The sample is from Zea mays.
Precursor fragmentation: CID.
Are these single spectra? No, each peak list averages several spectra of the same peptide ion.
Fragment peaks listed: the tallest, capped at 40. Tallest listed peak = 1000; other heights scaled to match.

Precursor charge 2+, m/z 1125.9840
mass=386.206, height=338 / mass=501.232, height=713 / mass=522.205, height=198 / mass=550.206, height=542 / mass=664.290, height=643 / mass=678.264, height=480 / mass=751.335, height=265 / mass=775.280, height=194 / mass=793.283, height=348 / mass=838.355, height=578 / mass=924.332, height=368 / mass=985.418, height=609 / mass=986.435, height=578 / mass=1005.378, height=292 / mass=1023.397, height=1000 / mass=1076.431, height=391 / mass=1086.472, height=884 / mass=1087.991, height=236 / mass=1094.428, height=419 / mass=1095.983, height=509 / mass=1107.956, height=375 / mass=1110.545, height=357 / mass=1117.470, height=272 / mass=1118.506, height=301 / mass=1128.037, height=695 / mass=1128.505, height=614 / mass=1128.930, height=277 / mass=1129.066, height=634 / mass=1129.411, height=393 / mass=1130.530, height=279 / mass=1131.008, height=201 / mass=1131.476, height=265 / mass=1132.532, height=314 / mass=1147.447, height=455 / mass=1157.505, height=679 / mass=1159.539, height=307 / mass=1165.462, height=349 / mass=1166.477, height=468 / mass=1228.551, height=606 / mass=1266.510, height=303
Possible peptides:
* GSEEFQDMVAATFSSYDPNR (99%)
Modifications: none
Chemical formula: C96H139N25O36S
Monoisotopic mass: 2249.9535 Da
Peak annotations: 386.206 -> y3; 501.232 -> y4; 522.205 -> a5; 550.206 -> b5; 664.290 -> y5; 678.264 -> b6; 751.335 -> y6; 775.280 -> b7-H2O; 793.283 -> b7; 838.355 -> y7; 924.332 -> b8; 985.418 -> y8; 986.435 -> y8 iso1; 1005.378 -> b9-H2O; 1023.397 -> b9; 1076.431 -> b10-H2O; 1086.472 -> y9; 1094.428 -> b10; 1117.470 -> precursor-NH3++; 1147.447 -> b11-H2O; 1157.505 -> y10; 1165.462 -> b11; 1166.477 -> b11 iso1; 1228.551 -> y11; 1266.510 -> b12